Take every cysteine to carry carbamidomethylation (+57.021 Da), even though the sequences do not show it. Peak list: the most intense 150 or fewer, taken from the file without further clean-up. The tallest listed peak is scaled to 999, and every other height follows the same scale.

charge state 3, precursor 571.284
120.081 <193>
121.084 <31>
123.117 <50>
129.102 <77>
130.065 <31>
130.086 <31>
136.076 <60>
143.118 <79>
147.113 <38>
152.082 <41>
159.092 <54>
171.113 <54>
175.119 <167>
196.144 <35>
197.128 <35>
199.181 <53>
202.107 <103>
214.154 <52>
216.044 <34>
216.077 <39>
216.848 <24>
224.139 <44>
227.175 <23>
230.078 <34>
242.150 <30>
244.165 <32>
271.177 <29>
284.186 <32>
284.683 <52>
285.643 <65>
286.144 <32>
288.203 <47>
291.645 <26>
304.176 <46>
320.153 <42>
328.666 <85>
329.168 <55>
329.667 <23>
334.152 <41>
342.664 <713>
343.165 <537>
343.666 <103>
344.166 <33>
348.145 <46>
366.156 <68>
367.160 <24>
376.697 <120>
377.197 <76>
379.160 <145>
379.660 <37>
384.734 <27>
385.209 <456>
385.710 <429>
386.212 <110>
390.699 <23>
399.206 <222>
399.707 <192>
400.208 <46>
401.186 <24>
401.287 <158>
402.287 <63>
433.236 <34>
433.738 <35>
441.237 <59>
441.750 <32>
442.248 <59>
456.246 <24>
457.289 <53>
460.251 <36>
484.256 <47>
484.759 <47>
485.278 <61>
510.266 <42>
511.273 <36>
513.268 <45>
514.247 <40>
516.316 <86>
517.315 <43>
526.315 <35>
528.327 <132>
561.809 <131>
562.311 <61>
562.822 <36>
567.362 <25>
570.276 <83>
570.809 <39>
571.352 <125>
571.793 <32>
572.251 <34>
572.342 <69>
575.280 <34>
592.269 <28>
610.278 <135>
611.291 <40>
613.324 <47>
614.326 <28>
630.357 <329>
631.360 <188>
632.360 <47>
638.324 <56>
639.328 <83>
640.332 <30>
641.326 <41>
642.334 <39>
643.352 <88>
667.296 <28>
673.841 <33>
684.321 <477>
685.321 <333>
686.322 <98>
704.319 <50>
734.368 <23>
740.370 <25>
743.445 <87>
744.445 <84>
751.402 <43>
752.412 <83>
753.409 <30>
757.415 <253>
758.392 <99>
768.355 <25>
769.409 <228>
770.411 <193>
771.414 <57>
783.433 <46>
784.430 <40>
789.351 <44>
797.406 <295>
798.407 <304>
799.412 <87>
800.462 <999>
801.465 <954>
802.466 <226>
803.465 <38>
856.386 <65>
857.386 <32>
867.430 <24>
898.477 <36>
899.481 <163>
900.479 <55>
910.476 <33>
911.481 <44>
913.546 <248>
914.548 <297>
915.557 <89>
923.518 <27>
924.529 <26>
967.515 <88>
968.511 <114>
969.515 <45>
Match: [+42.0106]-HWPFM[+15.9949]VVNDAGRPK
P(correct): 0.40
Next best: something else [0.60]
Interpreted peaks:
120.081 imm. F
379.160 b5++
610.278 b4+
528.327 y5+
643.352 y6+
129.102 y1-H2O+
366.156 b2+
856.386 b6+
159.092 imm. W
457.289 y4+
348.145 b2-H2O+
152.082 a1+
147.113 y1+
379.660 b5++ M+1
673.841 y12++
244.165 y2+
857.386 b6+ M+1
121.084 imm. F M+1
130.086 y1-NH3+
592.269 b4-H2O+
740.370 y7-NH3+
367.160 b2+ M+1

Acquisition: The sample was obtained from Mus musculus. Conditions of this sample: strain: C57BL/6; material: jejunum enterocytes. The peptides come from proteins digested with trypsin. Fragmentation mode: HCD.